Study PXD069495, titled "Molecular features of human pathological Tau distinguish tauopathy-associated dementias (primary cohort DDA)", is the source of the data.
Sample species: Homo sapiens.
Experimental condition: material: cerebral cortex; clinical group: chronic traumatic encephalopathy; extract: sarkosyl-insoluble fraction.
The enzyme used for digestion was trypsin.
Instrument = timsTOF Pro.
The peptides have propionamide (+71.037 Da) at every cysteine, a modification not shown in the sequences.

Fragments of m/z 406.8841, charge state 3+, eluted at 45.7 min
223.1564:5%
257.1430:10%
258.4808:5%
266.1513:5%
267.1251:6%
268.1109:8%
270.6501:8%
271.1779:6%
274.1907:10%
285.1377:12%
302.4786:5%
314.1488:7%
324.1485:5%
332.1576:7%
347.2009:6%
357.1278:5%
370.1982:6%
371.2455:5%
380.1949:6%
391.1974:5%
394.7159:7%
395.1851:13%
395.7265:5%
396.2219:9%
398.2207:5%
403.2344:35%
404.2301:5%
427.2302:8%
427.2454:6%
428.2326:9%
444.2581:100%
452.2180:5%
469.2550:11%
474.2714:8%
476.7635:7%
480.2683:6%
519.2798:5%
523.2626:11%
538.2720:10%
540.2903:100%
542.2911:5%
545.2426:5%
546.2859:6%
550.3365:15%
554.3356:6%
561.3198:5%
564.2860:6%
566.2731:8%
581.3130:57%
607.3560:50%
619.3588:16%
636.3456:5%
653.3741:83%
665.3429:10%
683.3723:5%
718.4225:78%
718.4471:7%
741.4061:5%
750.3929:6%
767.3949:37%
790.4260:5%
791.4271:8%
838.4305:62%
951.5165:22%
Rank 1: [Gln->pyro-Glu]-QGIFHIHEVR, near certain, 99%
Mods: cyclisation to pyroglutamate on the N-terminus; Elemental formula: C56H83N17O14; Calculated mass: 1217.6305 Da; Explained intensity: 29%; Organism: Homo sapiens; Neutral mass: 1217.630 Da; Residues the ladder does not order: Q1-I3, V9-R10
Peak assignments:
223.1564:5% ?
257.1430:10% ?
258.4808:5% ?
266.1513:5% ?
267.1251:6% ?
268.1109:8% ?
270.6501:8% y4^2+
271.1779:6% ?
274.1907:10% y2
285.1377:12% ?
302.4786:5% ?
314.1488:7% ?
324.1485:5% ?
332.1576:7% ?
347.2009:6% ?
357.1278:5% ?
370.1982:6% ?
371.2455:5% ?
380.1949:6% internal-IHE
391.1974:5% ?
394.7159:7% ?
395.1851:13% ?
395.7265:5% y6^2+
396.2219:9% ?
398.2207:5% internal-IFH
403.2344:35% y3
404.2301:5% ?
427.2302:8% ?
427.2454:6% ?
428.2326:9% ?
444.2581:100% ?
452.2180:5% ?
469.2550:11% y7^2+
474.2714:8% ?
476.7635:7% ?
480.2683:6% ?
519.2798:5% ?
523.2626:11% y4-NH3
538.2720:10% ?
540.2903:100% y4
542.2911:5% ?
545.2426:5% ?
546.2859:6% ?
550.3365:15% ?
554.3356:6% ?
561.3198:5% ?
564.2860:6% ?
566.2731:8% b5
581.3130:57% ?
607.3560:50% ?
619.3588:16% ?
636.3456:5% y5-NH3
653.3741:83% y5
665.3429:10% ?
683.3723:5% ?
718.4225:78% ?
718.4471:7% ?
741.4061:5% ?
750.3929:6% ?
767.3949:37% ?
790.4260:5% y6
791.4271:8% ?
838.4305:62% ?
951.5165:22% ?
Probable co-eluting peptide: VGIIAWHPTAR [z=3] - y4 444.2581, y5 581.3130, y6 767.3949, y7 838.4305, y8 951.5165